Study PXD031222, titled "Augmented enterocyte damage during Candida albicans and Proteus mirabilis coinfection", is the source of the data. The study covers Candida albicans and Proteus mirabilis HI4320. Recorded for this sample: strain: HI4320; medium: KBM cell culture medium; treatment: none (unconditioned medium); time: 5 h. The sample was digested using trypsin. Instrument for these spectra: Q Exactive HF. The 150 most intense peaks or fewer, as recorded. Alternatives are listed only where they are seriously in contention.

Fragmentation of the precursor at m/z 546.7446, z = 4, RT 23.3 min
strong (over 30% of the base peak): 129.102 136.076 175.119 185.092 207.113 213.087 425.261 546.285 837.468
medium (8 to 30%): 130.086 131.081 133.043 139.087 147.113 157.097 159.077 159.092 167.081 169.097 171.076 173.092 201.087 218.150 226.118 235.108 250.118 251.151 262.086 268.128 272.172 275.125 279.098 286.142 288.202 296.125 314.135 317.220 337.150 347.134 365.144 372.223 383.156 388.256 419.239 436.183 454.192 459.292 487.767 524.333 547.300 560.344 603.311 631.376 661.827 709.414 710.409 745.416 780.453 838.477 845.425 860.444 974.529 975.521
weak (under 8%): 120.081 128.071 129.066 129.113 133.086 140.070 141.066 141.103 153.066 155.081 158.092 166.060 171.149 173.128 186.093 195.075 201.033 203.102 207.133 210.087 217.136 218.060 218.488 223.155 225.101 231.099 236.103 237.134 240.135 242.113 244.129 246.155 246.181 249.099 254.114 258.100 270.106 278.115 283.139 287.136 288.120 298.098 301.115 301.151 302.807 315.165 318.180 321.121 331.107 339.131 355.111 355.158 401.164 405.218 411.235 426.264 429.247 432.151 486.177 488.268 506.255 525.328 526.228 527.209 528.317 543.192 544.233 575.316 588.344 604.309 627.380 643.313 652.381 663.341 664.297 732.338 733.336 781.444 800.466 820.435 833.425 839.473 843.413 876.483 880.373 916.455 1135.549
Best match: [Delta:H(2)C(2)]-EGTSAETC[Carbamidomethyl]STC[Carbamidomethyl]HGAGQVHLR (0.90)
Intensity explained: 31%; Cleavages seen: 13 of 19; Protein: Chaperone protein DnaJ (dnaJ, B4F2V6); Protein positions: 156-175; Species: Proteus mirabilis; Observed mass: 2182.949 Da
Identified fragments:
837.468 y8
175.119 y1
213.087 b2
185.092 a2
425.261 y3
383.156 b4-H2O
133.043 imm(C(cam))
838.477 y8 M+1
709.414 y6
288.202 y2
974.529 y9
780.453 y7
296.125 b3-H2O
524.333 y4
314.135 b3
286.142 a3
487.767 y9^2
661.827 y12^2
454.192 b5-H2O
419.239 y8^2
426.264 y3 M+1
288.120 int(SAE)
128.071 a1
318.180 y5-NH3^2
195.075 b2-H2O
401.164 b4
652.381 y5
820.435 y8-NH3
270.106 int(SAE-H2O)
486.177 int(STC[Carbamidomethyl]H)
158.092 y1-NH3
186.093 a2 M+1
488.268 y9^2 M+1
129.113 imm(R)